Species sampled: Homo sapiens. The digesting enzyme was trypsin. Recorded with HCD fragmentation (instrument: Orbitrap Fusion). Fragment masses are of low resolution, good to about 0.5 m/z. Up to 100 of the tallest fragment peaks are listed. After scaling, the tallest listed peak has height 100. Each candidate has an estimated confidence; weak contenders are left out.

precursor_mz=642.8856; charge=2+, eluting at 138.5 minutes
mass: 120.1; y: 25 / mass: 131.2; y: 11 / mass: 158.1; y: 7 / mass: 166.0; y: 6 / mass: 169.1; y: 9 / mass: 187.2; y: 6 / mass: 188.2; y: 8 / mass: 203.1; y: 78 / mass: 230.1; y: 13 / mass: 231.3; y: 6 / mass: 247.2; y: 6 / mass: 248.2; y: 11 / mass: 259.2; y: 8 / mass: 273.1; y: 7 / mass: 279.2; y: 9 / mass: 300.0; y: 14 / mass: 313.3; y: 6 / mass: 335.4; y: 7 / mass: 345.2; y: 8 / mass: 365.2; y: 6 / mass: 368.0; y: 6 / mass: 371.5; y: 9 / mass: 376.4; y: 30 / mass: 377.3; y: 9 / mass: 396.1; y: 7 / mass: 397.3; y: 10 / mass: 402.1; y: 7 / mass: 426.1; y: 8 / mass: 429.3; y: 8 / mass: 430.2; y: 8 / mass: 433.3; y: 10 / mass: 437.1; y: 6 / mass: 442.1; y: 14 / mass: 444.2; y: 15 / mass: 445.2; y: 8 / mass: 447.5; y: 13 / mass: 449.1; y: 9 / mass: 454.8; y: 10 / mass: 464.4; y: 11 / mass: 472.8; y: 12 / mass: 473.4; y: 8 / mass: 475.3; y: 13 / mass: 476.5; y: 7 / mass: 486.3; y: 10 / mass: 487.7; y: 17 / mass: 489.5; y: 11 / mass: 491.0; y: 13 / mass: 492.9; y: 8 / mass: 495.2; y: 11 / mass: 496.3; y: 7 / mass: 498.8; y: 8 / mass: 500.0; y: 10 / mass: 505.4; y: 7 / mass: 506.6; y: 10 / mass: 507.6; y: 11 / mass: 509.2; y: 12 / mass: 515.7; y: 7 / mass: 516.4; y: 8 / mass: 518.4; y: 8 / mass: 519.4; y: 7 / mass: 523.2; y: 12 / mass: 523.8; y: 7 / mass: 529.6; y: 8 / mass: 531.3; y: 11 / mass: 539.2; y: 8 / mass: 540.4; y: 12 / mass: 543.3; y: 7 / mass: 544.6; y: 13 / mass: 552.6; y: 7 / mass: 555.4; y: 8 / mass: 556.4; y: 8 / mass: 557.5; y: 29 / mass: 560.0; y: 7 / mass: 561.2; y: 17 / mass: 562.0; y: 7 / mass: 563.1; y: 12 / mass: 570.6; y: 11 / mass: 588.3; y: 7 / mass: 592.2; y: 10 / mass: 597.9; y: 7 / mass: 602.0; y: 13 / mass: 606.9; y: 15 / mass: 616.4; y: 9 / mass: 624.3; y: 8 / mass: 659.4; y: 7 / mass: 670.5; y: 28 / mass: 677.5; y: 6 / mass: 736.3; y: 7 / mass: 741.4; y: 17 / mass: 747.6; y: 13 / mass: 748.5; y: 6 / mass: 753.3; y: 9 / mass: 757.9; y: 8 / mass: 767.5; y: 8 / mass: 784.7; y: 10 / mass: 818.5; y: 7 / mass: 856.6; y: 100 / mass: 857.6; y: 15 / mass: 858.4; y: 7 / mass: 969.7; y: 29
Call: [TMT6plex]-DVILADLLPS
Confidence: 99%
Competing matches: none in contention
Modified residues: a TMT 6/10/11-plex tag on the N-terminus | Calculated monoisotopic mass: 1283.7540 Da | Matched intensity: 25% | Backbone bonds with an ion: 6 of 9 | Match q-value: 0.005 | From protein: Dehydrogenase/reductase SDR family member 7B (DHRS7B, Q6IAN0) | Residues: 286-295 | Precursor neutral mass: 1283.757 Da | Specificity: one end was not made by the enzyme
Identified fragments:
203.1 y2
345.2 b1
429.3 y4
557.5 b3
670.5 b4
856.6 b6
857.6 b6 isotope
969.7 b7